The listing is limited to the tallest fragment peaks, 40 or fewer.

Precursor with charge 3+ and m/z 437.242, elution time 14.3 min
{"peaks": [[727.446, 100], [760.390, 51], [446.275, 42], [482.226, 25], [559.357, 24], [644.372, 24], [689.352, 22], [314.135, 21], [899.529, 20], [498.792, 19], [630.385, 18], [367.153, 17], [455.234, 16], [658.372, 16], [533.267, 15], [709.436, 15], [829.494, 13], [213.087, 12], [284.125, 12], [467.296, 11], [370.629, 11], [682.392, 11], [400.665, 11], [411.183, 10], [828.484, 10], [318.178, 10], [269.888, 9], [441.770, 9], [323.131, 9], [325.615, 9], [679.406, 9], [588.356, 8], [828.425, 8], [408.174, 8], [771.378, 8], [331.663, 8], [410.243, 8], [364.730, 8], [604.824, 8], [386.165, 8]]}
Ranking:
- TPDPATPALKGNK (secure)
Modifications: none
Formula: C57H96N16O19
Theoretical neutral mass: 1308.7038 Da
Bond coverage: 9 of 12
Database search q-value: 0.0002
Organism: Caulobacter vibrioides
Precursor neutral mass: 1308.704 Da
Residues whose order the peaks leave open: P2-D3, G11-K13
Assignments: int. PD (213.087) | int. DPA (284.125) | b3 (314.135) | y3 (318.178) | b4 (411.183) | y4 (446.275) | int. PALKG (467.296) | b5 (482.226) | y10++ (498.792) | y5 (559.357) | y12++ (604.824) | y6 (630.385) | y7 (727.446) | y8 (828.484) | y9 (899.529)

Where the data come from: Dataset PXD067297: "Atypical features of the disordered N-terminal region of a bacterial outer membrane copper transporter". organism=Caulobacter vibrioides NA1000. Sample details: strain: NA1000; medium: PYE. Digestion protease: trypsin. The mass spectrometer was timsTOF Pro.